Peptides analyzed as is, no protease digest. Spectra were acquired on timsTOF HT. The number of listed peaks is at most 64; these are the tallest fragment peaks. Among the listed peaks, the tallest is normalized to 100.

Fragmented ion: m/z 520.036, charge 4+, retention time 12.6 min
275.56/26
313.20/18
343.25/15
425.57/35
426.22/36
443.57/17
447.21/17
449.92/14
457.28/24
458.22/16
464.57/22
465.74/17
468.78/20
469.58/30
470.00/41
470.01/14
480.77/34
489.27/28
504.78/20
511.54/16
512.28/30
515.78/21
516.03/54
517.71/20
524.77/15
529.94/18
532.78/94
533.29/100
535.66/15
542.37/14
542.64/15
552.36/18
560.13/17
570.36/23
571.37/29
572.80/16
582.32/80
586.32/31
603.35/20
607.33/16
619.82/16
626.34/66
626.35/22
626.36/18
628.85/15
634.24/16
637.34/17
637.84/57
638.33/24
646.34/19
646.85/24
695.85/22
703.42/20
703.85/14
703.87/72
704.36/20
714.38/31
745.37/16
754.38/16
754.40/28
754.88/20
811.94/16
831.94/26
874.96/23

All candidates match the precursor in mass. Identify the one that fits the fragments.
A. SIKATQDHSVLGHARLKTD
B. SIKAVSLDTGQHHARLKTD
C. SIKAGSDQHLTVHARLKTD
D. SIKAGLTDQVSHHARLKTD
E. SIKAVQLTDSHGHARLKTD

D, i.e. SIKAGLTDQVSHHARLKTD.

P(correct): 99%
Identified fragments: b5 at 457.28, y12+++ at 469.58, y17++++ at 470.00, y8++ at 489.27, precursor-NH3++++ at 515.78, y9++ at 532.78, y9++ M+1 at 533.29, b6-H2O at 552.36, b6 at 570.36, y10++ at 582.32, y17+++ at 626.34, y11-H2O++ at 637.34, y11-NH3++ at 637.84, y11++ at 646.34, y6 at 703.42, y12++ at 703.87, b14-H2O++ at 714.38, y13-H2O++ at 745.37, y13++ at 754.38, y13++ M+1 at 754.88, y16++ at 874.96